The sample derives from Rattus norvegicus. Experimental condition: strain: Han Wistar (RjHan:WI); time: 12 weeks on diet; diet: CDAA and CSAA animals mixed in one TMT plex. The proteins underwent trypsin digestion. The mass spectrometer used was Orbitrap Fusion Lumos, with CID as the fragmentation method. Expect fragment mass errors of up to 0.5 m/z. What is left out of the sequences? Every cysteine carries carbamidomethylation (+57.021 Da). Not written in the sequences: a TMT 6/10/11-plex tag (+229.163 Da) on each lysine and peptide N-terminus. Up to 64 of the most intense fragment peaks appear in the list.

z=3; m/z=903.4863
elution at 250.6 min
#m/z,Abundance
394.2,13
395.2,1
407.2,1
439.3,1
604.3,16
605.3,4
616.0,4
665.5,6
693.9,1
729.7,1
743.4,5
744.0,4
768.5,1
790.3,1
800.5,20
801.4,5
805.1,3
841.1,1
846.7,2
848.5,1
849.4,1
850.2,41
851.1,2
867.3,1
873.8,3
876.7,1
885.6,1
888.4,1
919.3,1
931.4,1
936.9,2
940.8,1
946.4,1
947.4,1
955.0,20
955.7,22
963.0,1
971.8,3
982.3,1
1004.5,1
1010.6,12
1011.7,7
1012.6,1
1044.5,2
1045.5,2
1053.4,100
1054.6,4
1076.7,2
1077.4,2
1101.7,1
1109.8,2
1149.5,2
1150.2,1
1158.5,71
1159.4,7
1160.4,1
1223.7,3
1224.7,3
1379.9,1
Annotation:
  394.2 y3
  604.3 y5
  800.5 y7
  1010.6 y9
  1109.8 y10
  1223.7 y11
  1379.9 y13
  616.0 b9(2+)
  665.5 b10(2+)
  743.4 b12(2+)
  850.2 b14(2+)
  955.0 b16(2+)
  1053.4 b18(2+)
  1158.5 b20(2+) or y22(2+)
  395.2 y3 isotope
  605.3 y5 isotope
  801.4 y7 isotope
  1011.7 y9 isotope
  1224.7 y11 isotope
Ranked matches:
1. YAHMVDVGQVGVNVPIPVPLPMF: 99%
Modified residues: only the fixed ones
Elemental formula: C124[13C]4H199N28[15N]O31S2
Theoretical neutral mass: 2707.4433 Da
Precursor error: -2.3 ppm
Explained intensity: 79%
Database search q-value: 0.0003
Protein match: Methylmalonate-semialdehyde/malonate-semialdehyde dehydrogenase [acylating], mitochondrial (Aldh6a1, Q02253)
Position in protein: 460-482